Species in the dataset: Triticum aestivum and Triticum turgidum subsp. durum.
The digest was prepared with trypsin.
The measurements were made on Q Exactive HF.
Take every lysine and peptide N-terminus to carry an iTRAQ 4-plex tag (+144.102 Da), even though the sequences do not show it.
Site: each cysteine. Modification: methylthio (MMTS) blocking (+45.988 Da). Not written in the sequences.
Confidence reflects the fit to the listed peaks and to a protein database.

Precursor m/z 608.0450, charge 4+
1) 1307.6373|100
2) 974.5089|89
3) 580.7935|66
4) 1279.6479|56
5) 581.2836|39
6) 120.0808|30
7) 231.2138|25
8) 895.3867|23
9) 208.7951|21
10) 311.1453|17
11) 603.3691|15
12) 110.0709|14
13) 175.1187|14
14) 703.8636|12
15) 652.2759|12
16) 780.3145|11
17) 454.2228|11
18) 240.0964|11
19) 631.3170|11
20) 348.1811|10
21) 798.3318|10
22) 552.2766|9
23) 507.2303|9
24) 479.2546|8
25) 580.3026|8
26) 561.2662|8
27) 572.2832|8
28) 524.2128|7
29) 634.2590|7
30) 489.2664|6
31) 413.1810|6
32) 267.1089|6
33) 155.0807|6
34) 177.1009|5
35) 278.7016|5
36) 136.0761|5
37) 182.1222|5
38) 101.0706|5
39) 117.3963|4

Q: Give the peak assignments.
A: [(413.1810, "y3"), (798.3318, "y6"), (895.3867, "y7"), (603.3691, "b3"), (974.5089, "b6"), (552.2766, "b7++"), (580.7935, "b8++"), (1307.6373, "b9"), (703.8636, "b10++"), (267.1089, "y2-H2O"), (524.2128, "y4-NH3"), (652.2759, "y5-NH3"), (780.3145, "y6-H2O"), (479.2546, "b6-NH3++"), (572.2832, "b8-NH3++"), (1279.6479, "a9"), (155.0807, "internal GP"), (101.0706, "imm Q"), (110.0709, "imm H"), (120.0808, "imm F")]

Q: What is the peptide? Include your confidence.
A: AKDQQDEGFVAGPEQQQEH (confident)

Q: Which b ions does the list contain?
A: b3, b6, b7, b8, b9 and b10.

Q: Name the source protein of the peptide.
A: Cupin type-1 domain-containing protein (TRITD_4Av1G201430, A0A9R0W275, Triticum turgidum), residues 542 to 560 (other genes whose proteins hold it: 1).

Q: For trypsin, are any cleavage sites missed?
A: The peptide has 1, after K2.